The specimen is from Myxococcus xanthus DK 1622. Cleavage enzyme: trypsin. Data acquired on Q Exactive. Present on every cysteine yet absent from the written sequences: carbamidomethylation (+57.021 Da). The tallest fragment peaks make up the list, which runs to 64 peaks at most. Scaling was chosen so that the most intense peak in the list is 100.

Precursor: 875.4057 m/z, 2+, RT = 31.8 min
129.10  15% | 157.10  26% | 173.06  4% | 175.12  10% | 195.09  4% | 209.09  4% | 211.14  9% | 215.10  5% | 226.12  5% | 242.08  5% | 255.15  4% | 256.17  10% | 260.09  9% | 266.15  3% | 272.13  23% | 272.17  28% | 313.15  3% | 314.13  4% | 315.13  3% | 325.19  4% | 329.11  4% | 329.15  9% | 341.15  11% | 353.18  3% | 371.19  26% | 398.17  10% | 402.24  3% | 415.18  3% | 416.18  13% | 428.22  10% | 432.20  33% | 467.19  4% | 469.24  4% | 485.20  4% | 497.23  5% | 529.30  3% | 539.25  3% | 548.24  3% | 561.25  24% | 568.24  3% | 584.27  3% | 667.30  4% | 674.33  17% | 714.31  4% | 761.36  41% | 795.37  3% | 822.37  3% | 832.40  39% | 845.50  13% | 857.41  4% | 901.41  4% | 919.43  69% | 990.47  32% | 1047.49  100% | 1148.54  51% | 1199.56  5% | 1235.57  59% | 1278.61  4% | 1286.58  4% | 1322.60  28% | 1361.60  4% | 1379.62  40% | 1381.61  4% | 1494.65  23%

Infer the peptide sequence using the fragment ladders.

The neutral mass calculated from the precursor m/z 875.4057 and charge 2+ is 1748.797 Da.

y series, C-terminal end first, starting from the mass of water plus a proton (19.018):
y1 175.12: +156.10 = R
y2 272.17: +97.05 = P
y3 432.20: +160.03 = C(+57.02)
y4 561.25: +129.05 = E
y5 674.33: +113.08 = L/I
y6 761.36: +87.03 = S
y7 832.40: +71.04 = A
y8 919.43: +87.03 = S
y9 990.47: +71.04 = A
y10 1047.49: +57.02 = G
y11 1148.54: +101.05 = T
y12 1235.57: +87.03 = S
y13 1322.60: +87.03 = S
y14 1379.62: +57.02 = G
y15 1494.65: +115.03 = D
Difference between MH+ and the last y ion: 255.15 = tentatively R + V, order unknown

The b ions, taken from the N-terminus, build up from a proton (1.007):
b? 157.10: +156.09 = tentatively R, or G + V, order unknown
b? 256.17: +99.07 = V
b? 371.19: +115.02 = D
b? 428.22: +57.03 = G

From these steps alone: (156.09 Da)VDGSSTGASASLECPR. L = Leu or Ile.

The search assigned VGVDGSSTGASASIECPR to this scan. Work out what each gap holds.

Gap 156.09 -> VG (156.090)
The peptide's calculated mass is 1748.800 Da.

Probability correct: 0.99
Explained peaks:
ion	m/z
y(1) +R	175.12
y(2) +P	272.17
y(3) +C	432.20
y(4) +E	561.25
y(5) +I	674.33
y(6) +S	761.36
y(7) +A	832.40
y(8) +S	919.43
y(9) +A	990.47
y(10) +G	1047.49
y(11) +T	1148.54
y(12) +S	1235.57
y(13) +S	1322.60
y(14) +G	1379.62
y(15) +D	1494.65
b(2) +VG	157.10
b(3) +V	256.17
b(4) +D	371.19
b(5) +G	428.22
y(2)-NH3	255.15
y(3)-NH3	415.18
y(8)-H2O	901.41
b(4)-H2O	353.18
b(6)-H2O	497.23
b(7)-H2O	584.27
a(2)	129.10
internal DG	173.06
internal VD	215.10
internal DGS-H2O	242.08
internal DGS	260.09
internal GVD	272.13
internal GVDG	329.15